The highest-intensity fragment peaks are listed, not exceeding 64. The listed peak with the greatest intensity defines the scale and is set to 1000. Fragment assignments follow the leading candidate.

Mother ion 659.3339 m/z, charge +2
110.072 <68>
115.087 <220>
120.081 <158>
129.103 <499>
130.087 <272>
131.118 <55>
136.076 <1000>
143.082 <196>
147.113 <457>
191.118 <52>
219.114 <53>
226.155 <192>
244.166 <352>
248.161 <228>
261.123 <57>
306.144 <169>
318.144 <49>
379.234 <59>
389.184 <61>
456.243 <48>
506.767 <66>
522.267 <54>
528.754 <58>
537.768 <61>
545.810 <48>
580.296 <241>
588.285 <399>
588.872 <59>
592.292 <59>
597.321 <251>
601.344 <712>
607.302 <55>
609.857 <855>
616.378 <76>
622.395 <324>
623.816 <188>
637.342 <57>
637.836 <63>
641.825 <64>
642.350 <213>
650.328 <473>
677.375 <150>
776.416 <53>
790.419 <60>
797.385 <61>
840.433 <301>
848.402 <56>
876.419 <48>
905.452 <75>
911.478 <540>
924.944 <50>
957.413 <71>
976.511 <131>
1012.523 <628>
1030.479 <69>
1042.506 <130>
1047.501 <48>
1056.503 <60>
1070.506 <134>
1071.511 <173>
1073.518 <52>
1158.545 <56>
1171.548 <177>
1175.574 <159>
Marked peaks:
y1 +K 147.113
y2 +T 248.161
y5 +RC(cam)L 677.375
y6 +Y 840.433
y7 +A 911.478
y7 2+ 456.243
y8 +T 1012.523
y8 2+ 506.767
y9 +Y 1175.574
y10 2+ +A 623.816
b2 +AA 143.082
b3 +Y 306.144
b7 797.385
b8 +C(cam) 957.413
b9 +L 1070.506
b10 +T 1171.548
y1-H2O 129.103
y1-NH3 130.087
y9-NH3 1158.545
b4-H2O 389.184
a2 115.087
a9 1042.506
precursor-H2O 2+ 650.328
Y immonium 136.076
b9 isotope 1071.511
Ranking: {"AAYTAYRC(cam)LTK": 0.99}
Chemical formula: C58H92N16O17S
Share of listed intensity explained: 54%
Cleavages seen: 10 of 10
Protein: One cut domain family member 2 (ONECUT2, O95948)
Protein positions: 3-13
Precursor neutral mass: 1316.653 Da

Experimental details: Sample: Homo sapiens. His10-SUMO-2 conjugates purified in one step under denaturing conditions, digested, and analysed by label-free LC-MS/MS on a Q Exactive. Recorded for this sample: strain: U2OS; treatment: hydroxyurea; time: 24 h; extract: His10-SUMO-2 conjugate purification (denaturing). For digestion, trypsin was used. Precursors were fragmented using HCD.